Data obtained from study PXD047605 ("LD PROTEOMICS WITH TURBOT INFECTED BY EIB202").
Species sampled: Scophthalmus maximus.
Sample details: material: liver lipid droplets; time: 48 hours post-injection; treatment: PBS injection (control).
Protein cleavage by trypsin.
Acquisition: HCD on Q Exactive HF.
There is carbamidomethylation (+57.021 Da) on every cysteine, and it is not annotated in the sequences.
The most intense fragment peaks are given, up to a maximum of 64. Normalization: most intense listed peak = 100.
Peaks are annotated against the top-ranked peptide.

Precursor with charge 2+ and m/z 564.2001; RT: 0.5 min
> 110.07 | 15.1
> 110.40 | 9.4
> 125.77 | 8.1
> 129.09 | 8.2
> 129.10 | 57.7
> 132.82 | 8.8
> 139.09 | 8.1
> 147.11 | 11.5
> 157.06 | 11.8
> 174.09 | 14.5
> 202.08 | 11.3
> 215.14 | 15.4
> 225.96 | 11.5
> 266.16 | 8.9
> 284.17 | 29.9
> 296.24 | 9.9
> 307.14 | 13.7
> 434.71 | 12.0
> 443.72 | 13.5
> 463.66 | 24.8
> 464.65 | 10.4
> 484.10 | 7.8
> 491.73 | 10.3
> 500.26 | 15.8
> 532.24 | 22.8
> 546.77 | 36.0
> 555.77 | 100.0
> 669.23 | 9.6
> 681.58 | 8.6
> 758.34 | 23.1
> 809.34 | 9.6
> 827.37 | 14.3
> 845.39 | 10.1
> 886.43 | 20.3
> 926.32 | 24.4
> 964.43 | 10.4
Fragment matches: 147.11 y1, 307.14 y2, 669.23 y5, 926.32 y7, 463.66 y7 2+, 202.08 b2, 129.10 y1-H2O, 174.09 a2
Top candidate: NSPCCSDCK
Reliability: 0.98
Elemental formula: C40H66N14O18S3
Calculated mass: 1126.3842 Da
Precursor mass error: +1.3 ppm
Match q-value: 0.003
Observed mass: 1126.386 Da